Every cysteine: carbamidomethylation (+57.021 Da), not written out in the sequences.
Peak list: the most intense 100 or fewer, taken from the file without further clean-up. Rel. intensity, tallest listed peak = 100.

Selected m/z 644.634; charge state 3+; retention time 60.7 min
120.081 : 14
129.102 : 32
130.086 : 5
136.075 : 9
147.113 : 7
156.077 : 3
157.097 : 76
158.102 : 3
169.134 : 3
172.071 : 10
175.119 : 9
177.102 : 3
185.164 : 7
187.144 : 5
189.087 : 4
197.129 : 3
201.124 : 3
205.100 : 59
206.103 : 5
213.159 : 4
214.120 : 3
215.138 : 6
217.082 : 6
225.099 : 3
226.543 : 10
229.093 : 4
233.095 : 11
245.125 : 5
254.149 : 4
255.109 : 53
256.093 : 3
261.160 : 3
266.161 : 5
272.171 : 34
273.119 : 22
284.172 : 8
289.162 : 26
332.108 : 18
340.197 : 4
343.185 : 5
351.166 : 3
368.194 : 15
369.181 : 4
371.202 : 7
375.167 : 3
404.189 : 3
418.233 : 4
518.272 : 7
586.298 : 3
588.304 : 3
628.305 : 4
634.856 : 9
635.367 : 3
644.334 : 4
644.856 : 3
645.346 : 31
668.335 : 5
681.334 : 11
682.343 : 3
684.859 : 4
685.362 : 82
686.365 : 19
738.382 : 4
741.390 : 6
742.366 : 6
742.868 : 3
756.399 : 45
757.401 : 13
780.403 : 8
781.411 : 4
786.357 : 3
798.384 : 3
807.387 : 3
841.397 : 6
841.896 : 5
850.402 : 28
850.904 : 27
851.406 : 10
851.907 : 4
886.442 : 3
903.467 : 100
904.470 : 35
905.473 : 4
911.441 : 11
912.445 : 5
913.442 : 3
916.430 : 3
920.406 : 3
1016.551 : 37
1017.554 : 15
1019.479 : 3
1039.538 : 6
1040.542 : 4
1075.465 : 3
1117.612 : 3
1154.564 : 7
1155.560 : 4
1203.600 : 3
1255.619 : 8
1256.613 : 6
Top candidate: TMSEDLTDKMVYFSHK (99%)
PTMs: none; Calculated mass: 1930.8805 Da; Intensity explained: 31%; Backbone bonds with an ion: 12 of 15; From protein: DUF1722 domain-containing protein (Ferpe_1642, H9UDV7); Residues: 74-89; Species: Fervidobacterium pennivorans; Measured neutral mass: 1930.880 Da; Stretches of unproven order: T1-M2, S3-E4, D5-L6
Ion assignments: 147.113 [y1+], 284.172 [y2+], 371.202 [y3+], 518.272 [y4+], 681.334 [y5+], 780.403 [y6+], 911.441 [y7+], 1039.538 [y8+], 1154.564 [y9+], 1255.619 [y10+], 628.305 [y10++], 742.366 [y12++], 850.402 [y14++], 233.095 [b2+], 129.102 [y1-H2O+], 130.086 [y1-NH3+], 266.161 [y2-H2O+], 177.102 [y3-H2O++], 841.397 [y14-H2O++], 205.100 [a2+], 332.108 [internal-SED], 375.167 [internal-DKM], 120.081 [imm(F)], 136.075 [imm(Y)], 206.103 [a2+ iso1], 682.343 [y5+ iso1], 742.868 [y12++ iso1], 781.411 [y6+ iso1], 841.896 [y14-H2O++ iso1], 850.904 [y14++ iso1], 851.406 [y14++ iso2], 851.907 [y14++ iso3], 912.445 [y7+ iso1], 913.442 [y7+ iso2], 1040.542 [y8+ iso1], 1155.560 [y9+ iso1], 1256.613 [y10+ iso1]
Probable co-eluting peptide: NGTIFAPALDNR, charge 2, m/z 644.84; its peaks: 172.071 [b2+], 175.119 [y1+], 273.119 [b3+], 289.162 [y2+], 404.189 [y3+], 685.362 [y6+], 756.399 [y7+], 903.467 [y8+], 1016.551 [y9+]

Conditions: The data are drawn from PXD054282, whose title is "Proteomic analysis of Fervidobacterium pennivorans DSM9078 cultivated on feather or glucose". This sample is of Fervidobacterium pennivorans DSM 9078 origin. Sample conditions: strain: DSM 9078; genome: CP003260. The digestion used trypsin. The data come from Orbitrap Exploris 480.